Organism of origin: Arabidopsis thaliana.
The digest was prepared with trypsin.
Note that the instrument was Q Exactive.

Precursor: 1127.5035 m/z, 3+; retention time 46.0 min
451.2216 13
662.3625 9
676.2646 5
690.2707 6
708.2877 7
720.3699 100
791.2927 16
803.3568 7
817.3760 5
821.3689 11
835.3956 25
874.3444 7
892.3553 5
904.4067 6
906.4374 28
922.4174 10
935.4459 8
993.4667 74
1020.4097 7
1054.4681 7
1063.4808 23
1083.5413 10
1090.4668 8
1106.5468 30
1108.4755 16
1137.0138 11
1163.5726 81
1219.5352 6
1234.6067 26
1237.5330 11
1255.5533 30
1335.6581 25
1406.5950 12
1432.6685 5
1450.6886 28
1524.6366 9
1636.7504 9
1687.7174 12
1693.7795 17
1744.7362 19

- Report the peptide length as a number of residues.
  Residue count: 32.

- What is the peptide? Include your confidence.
  SGESPSYLTGEFPGDYGWDTAGLSADPETFAR - almost certain, 99%

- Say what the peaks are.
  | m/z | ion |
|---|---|
| 690.27 | b7-18 |
| 708.29 | b7 |
| 720.37 | y6 |
| 803.36 | b8-18 |
| 821.37 | b8 |
| 835.40 | y7 |
| 904.41 | b9-18 |
| 906.44 | y8 |
| 922.42 | b9 |
| 993.47 | y9 |
| 1054.47 | y20-18(2+) |
| 1063.48 | y20(2+) |
| 1090.47 | b11-18 |
| 1106.55 | y10 |
| 1108.48 | b11 |
| 1137.01 | y21(2+) |
| 1163.57 | y11 |
| 1234.61 | y12 |
| 1237.53 | b12-18 |
| 1255.55 | b12 |
| 1335.66 | y13 |
| 1432.67 | y14-18 |
| 1450.69 | y14 |
| 1636.75 | y15 |
| 1687.72 | b16 |
| 1693.78 | y16 |
| 1744.74 | b17 |

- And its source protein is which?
  Chlorophyll a-b binding protein 2, chloroplastic (LHCB1.1, P0CJ48), residues 63 to 94 (shared; other genes: 3).

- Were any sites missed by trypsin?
  No missed sites.